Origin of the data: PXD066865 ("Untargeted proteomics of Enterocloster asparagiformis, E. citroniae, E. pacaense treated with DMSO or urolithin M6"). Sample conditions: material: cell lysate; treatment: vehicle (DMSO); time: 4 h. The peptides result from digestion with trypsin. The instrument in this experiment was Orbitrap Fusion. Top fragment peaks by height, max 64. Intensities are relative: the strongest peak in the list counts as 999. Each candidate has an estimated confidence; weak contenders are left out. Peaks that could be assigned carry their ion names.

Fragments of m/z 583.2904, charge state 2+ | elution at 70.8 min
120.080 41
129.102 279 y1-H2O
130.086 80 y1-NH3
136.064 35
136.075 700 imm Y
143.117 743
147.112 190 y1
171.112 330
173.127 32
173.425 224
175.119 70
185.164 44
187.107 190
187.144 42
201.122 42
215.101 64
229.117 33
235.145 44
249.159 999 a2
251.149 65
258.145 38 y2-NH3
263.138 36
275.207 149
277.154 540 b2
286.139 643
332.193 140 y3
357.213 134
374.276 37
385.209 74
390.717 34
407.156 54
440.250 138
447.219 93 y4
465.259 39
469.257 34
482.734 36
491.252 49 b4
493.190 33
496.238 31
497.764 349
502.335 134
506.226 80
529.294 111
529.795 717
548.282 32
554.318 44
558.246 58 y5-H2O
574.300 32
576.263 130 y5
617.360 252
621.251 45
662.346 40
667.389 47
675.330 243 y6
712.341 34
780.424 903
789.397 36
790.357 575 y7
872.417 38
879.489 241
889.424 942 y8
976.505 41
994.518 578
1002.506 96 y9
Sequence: YLVDVEDGQK
Conf.: 99%
Modifications: none
Precursor mass error: -0.0 ppm
Explained intensity: 42%
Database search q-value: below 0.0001
Precursor neutral mass: 1164.566 Da
Residues whose order the peaks leave open: G8-Q9